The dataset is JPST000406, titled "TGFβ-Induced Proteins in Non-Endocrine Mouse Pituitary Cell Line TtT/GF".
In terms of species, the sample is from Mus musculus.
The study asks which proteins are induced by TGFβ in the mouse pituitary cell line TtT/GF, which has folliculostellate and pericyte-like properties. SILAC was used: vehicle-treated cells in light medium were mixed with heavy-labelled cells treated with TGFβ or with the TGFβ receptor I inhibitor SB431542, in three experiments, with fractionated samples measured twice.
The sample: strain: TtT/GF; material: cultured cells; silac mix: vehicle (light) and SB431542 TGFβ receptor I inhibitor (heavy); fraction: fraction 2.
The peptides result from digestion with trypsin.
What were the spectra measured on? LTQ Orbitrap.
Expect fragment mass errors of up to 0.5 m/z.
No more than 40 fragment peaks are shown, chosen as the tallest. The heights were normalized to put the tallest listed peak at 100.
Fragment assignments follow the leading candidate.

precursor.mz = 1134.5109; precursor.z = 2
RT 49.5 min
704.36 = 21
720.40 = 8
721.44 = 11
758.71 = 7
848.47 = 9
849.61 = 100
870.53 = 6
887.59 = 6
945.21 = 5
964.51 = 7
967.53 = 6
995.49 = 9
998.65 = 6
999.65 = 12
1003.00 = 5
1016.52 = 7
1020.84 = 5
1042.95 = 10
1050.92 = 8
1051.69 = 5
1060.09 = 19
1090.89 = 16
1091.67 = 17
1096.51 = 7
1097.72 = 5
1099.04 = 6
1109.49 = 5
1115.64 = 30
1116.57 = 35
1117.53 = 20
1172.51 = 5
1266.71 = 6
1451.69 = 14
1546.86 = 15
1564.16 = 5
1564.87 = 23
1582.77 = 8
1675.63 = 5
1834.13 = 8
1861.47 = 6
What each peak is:
704.36 → y_6
967.53 → y_8
1096.51 → y_9
1266.71 → y_11
1451.69 → y_13
1582.77 → y_14
1172.51 → b_12
1564.87 → b_15
995.49 → b_19++
1060.09 → b_20++
870.53 → b_9-H2O
1546.86 → b_15-H2O
Assignment: LNEGNSAMANGIEK(+6)EPEAQEM
Confidence: secure, 99%
Modified residues: a heavy SILAC label on K14 | Elemental formula: C85[13C]6H148N26O37S2 | Calculated mass: 2267.0141 Da | Precursor mass error: -3.0 ppm | Share of listed intensity explained: 27% | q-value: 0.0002 | Protein: Septin-9 (Septin9, Q80UG5)